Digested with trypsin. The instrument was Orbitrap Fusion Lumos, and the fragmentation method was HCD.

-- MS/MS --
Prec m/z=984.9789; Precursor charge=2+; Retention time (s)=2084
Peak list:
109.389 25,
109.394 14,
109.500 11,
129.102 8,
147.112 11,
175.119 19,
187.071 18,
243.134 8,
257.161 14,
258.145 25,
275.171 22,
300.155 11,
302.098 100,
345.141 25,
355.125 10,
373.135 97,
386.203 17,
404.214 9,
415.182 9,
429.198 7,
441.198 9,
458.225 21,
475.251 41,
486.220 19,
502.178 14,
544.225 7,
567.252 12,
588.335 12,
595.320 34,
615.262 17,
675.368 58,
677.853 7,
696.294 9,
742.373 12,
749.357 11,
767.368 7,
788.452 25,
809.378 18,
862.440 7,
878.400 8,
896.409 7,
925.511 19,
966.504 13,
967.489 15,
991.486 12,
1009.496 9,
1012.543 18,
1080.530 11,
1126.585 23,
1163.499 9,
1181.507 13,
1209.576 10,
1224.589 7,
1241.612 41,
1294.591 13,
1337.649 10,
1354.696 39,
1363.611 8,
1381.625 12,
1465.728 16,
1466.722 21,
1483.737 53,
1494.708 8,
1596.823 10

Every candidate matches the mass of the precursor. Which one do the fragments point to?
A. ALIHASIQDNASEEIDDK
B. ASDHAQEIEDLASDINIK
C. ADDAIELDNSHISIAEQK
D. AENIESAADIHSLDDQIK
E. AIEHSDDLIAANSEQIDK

ADDAIELDNSHISIAEQK, option C.

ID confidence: 99%
Fragment ions: 129.102 y1-H2O; 147.112 y1; 187.071 b2; 243.134 internal IE; 257.161 y2-H2O; 258.145 y2-NH3; 275.171 y2; 300.155 internal DAI; 302.098 b3; 345.141 a4; 355.125 b4-H2O; 373.135 b4; 386.203 y3-H2O; 404.214 y3; 415.182 internal DDAI; 429.198 internal DAIE; 458.225 y4-NH3; 475.251 y4; 486.220 b5; 588.335 y5; 615.262 b6; 675.368 y6; 677.853 y12++; 742.373 y13++; 788.452 y7; 925.511 y8; 1012.543 y9; 1126.585 y10; 1163.499 b11-H2O; 1181.507 b11; 1224.589 y11-NH3; 1241.612 y11; 1294.591 b12; 1354.696 y12; 1363.611 b13-H2O; 1381.625 b13; 1465.728 y13-H2O; 1466.722 y13-NH3; 1483.737 y13; 1494.708 b14; 1596.823 y14